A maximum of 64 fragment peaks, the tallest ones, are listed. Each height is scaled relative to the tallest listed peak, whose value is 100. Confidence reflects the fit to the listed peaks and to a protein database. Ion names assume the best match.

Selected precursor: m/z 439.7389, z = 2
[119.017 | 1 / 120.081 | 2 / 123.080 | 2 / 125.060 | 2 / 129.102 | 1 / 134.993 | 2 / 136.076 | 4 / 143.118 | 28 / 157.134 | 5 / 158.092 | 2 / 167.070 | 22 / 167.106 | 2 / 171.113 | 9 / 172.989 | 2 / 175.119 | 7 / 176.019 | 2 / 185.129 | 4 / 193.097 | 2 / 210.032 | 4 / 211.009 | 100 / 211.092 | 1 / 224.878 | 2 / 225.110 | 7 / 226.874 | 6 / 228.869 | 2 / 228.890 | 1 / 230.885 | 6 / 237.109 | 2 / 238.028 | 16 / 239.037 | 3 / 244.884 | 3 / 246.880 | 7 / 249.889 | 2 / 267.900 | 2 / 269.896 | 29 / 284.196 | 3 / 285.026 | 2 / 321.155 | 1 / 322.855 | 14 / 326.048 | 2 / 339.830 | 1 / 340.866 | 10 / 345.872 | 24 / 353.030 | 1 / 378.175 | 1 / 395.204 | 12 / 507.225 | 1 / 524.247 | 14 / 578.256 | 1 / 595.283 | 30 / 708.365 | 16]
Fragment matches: {"y5": 595.283, "a2": 143.118, "y6": 708.365, "y4": 524.247, "y3": 395.204, "b2": 171.113, "y1": 175.119, "Imm-Y": 136.076, "b3": 284.196, "y1-NH3": 158.092, "y3-NH3": 378.175, "y4-NH3": 507.225, "y2-NH3": 321.155, "y5-NH3": 578.256}
Peptide: GLLAQ(+0.98)GYR (confidence 0.99)
Modifications: deamidation on Q5
Chemical formula: C39H63N11O12
Theoretical neutral mass: 877.4658 Da
Explained intensity: 31%
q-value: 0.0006
Order not fixed by the main ion series: G1-L2, G6-Y7

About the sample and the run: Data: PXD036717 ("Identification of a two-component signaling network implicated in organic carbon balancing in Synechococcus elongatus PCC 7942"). The sample was sourced from Synechococcus elongatus PCC 7942 = FACHB-805. Sample details: strain: PCC 7942; material: cells; genotype: sucrose export strain (CscB-SPS); extract: streptavidin-enriched biotinylated proteins; comparison: ManS-APEX2 bait versus parent strain without fusion. The proteins were cleaved with trypsin. The instrument in this experiment was Q Exactive. Where isotope peaks gave a fragment's charge, it was converted to its singly charged m/z.